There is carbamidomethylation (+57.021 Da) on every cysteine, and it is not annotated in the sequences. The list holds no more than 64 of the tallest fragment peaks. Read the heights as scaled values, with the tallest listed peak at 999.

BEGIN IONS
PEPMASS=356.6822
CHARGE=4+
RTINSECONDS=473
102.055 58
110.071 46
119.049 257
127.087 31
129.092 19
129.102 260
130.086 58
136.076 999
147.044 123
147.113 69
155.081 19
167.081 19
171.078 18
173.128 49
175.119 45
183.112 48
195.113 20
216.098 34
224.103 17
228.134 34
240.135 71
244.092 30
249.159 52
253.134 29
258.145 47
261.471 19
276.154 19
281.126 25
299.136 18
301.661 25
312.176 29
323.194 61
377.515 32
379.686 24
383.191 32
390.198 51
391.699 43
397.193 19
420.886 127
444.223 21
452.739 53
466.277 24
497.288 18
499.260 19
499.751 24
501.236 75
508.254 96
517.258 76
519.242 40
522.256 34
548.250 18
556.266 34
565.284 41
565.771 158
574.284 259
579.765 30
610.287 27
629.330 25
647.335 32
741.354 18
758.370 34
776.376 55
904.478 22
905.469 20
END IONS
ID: YLNEKEKENEK
Confidence: 0.99
Alternative assignments: none
Modified residues: none
Elemental formula: C61H98N16O23
Theoretical neutral mass: 1422.6991 Da
Matched intensity: 69%
Cleavages seen: 10 of 10
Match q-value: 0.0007
Species: Homo sapiens
Order not fixed by the main ion series: none
Peak assignments: 147.113 -> y1; 276.154 -> y2; 390.198 -> y3; 519.242 -> y4; 647.335 -> y5; 776.376 -> y6; 904.478 -> y7; 452.739 -> y7(2+); 517.258 -> y8(2+); 574.284 -> y9(2+); 383.191 -> y9(3+); 420.886 -> y10(3+); 905.469 -> b7; 129.102 -> y1-H2O; 130.086 -> y1-NH3; 258.145 -> y2-H2O; 501.236 -> y4-H2O; 629.330 -> y5-H2O; 758.370 -> y6-H2O; 379.686 -> y6-H2O(2+); 444.223 -> y7-NH3(2+); 508.254 -> y8-H2O(2+); 565.284 -> y9-H2O(2+); 565.771 -> b9-H2O(2+); 249.159 -> a2; 216.098 -> internal NE-CO; 228.134 -> internal LN; 244.092 -> internal NE; 102.055 -> immonium E; 136.076 -> immonium Y

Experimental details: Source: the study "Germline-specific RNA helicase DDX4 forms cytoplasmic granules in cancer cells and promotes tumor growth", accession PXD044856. Species of origin: Homo sapiens. Sample conditions: treatment: anti-DDX4 immunoprecipitation; extract: immunoprecipitate. Protein digestion was performed with trypsin. These are HCD spectra acquired on LTQ Orbitrap Elite.